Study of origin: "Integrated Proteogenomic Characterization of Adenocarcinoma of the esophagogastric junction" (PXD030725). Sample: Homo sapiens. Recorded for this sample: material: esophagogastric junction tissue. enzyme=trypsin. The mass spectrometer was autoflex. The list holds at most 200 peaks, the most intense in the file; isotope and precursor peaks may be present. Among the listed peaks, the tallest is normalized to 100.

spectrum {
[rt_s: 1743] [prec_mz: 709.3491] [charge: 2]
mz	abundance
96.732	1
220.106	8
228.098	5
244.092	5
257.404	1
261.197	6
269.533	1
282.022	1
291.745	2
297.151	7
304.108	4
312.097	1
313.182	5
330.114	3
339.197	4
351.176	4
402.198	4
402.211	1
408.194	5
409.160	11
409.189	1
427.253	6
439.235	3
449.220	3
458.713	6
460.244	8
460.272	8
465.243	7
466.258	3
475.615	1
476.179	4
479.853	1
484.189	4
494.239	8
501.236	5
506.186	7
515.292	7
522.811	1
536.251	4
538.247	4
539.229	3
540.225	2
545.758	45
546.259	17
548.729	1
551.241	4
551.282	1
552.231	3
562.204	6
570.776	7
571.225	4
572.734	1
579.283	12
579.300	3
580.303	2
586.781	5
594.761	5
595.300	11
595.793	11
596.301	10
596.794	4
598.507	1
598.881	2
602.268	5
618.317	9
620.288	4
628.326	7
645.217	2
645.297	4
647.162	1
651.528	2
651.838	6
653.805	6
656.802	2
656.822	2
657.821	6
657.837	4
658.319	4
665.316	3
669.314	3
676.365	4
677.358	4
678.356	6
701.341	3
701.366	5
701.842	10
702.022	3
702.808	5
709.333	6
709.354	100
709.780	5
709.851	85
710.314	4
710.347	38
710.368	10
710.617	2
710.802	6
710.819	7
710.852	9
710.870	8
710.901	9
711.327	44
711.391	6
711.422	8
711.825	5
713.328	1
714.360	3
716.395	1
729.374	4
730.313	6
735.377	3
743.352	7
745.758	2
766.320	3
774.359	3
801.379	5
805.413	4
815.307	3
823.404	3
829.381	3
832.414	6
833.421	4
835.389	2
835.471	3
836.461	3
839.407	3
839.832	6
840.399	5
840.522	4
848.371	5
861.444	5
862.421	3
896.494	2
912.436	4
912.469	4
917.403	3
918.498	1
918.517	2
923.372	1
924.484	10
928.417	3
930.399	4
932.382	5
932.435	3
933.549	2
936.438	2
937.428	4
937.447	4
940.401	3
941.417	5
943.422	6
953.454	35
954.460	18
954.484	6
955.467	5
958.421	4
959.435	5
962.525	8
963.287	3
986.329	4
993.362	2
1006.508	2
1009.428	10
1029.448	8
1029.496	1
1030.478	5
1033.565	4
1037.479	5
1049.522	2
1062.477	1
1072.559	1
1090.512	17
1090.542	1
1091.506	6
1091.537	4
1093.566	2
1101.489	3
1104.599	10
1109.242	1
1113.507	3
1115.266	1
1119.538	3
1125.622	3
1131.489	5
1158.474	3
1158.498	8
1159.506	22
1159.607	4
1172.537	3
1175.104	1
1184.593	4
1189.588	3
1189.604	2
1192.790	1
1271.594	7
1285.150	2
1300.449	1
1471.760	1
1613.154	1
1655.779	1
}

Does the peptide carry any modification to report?
Yes, this peptide has deamidation on N1.

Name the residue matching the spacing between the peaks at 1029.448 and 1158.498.
The distance between the peaks is 129.050, which fits the residue mass of glutamate (E), 129.043.

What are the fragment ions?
[(351.176, "int(VHN)"), (460.272, "y(4)"), (465.243, "b(4)"), (545.758, "y(9)++"), (546.259, "y(9)++ iso1"), (579.283, "b(5)"), (586.781, "y(10)-NH3++"), (595.300, "y(10)++"), (651.838, "y(11)++"), (801.379, "a(7)"), (829.381, "b(7)"), (839.407, "y(7)"), (936.438, "y(8)-NH3"), (940.401, "b(8)-H2O"), (953.454, "y(8)"), (954.460, "y(8) iso1"), (955.467, "y(8) iso2"), (958.421, "b(8)"), (1029.448, "b(9)"), (1090.512, "y(9)"), (1158.498, "b(10)"), (1172.537, "y(10)-NH3"), (1189.588, "y(10)"), (1271.594, "b(11)")]

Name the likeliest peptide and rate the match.
  N[Deamidated]IVHNYSEAEIK - secure, 99%

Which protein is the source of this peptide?
Epsin-1 (EPN1, Q9Y6I3), residues 12 to 23 (other genes whose proteins hold it: 1).